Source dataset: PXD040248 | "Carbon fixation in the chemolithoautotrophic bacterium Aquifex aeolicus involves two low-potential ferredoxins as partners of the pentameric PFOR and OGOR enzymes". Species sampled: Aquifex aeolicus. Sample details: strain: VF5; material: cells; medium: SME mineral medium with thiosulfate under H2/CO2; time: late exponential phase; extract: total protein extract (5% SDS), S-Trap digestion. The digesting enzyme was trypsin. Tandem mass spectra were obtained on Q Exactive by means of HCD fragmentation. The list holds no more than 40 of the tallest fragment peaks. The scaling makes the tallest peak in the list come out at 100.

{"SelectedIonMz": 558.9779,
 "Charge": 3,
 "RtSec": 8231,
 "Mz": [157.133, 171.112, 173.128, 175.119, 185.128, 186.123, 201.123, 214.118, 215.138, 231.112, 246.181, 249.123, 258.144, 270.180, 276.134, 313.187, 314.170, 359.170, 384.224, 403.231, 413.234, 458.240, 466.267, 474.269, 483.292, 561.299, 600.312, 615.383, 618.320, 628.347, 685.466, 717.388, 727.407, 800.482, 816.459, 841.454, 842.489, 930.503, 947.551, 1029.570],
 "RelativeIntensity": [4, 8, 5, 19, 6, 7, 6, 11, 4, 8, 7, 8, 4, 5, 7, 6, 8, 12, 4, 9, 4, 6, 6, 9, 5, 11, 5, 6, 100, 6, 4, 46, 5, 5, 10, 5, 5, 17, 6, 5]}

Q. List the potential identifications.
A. GAFTVGLVNVVGSAIDR, probability 99%

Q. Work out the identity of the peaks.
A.
| m/z | ion |
|---|---|
| 175.12 | y1 |
| 403.23 | y3 |
| 474.27 | y4 |
| 561.30 | y5 |
| 618.32 | y6 |
| 717.39 | y7 |
| 816.46 | y8 |
| 930.50 | y9 |
| 1029.57 | y10 |
| 276.13 | b3 |
| 600.31 | y6-H2O |
| 359.17 | b4-H2O |
| 458.24 | b5-H2O |
| 628.35 | b7-H2O |
| 727.41 | b8-H2O |
| 841.45 | b9-H2O |
| 157.13 | internal AI-CO |
| 171.11 | internal GL |
| 173.13 | internal TV-CO |
| 185.13 | internal AI |
| 186.12 | internal VN-CO |
| 201.12 | internal TV |
| 214.12 | internal VN |
| 231.11 | internal FT-H2O |
| 249.12 | internal FT |
| 258.14 | internal TVG |
| 270.18 | internal VGL |
| 313.19 | internal VNV |
| 384.22 | internal GLVN |

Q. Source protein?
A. Glutamine--fructose-6-phosphate aminotransferase [isomerizing] (glmS, O66648), residues 358 to 374.

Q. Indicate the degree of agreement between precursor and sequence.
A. Using the theoretical m/z of 558.9773, one obtains an error of +1.1 ppm.

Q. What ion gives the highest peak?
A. Identity of m/z 618.320: y6 - the last 6 residues (GSAIDR), charge 1+.